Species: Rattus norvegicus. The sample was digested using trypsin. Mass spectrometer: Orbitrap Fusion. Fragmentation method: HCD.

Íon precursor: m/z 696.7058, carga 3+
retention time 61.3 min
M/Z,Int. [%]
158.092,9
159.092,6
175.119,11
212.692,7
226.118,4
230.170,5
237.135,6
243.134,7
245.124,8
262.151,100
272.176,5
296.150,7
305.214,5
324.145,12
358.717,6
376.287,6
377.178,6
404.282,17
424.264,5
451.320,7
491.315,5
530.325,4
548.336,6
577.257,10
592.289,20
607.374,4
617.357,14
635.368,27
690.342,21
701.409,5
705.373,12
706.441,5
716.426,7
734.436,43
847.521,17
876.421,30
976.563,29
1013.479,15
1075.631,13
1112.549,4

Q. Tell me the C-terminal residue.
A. Arginine, symbol R.

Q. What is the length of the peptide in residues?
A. It has 16 residues.

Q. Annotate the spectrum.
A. y(1)-17 (158.092); imm(W) (159.092); y(1) (175.119); internal-VH (237.135); internal-LE (243.134); y(2)-17 (245.124); y(2) (262.151); internal-HW-28 (296.150); tag ion (305.214); internal-HW (324.145); a(1) (376.287); y(3) (377.178); b(1) (404.282); b(2) (491.315); b(3)-18 (530.325); b(3) (548.336); y(5) (577.257); a(4) (607.374); b(4)-18 (617.357); b(4) (635.368); y(6) (690.342); a(5) (706.441); b(5)-18 (716.426); b(5) (734.436); b(6) (847.521); y(7) (876.421); b(7) (976.563); y(8) (1013.479); b(8) (1075.631); y(9) (1112.549)

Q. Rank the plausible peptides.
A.
* [+304.2071]-VSGSVLEVHWIAEDSR (prob. 0.99)

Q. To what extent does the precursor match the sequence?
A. The computed m/z is 696.7063; the error is therefore -0.8 ppm.

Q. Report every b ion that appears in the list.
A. b1, b2, b3, b4, b5, b6, b7 and b8.

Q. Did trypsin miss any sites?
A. Zero missed sites.

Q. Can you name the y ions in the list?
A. y1, y2, y3, y5, y6, y7, y8 and y9.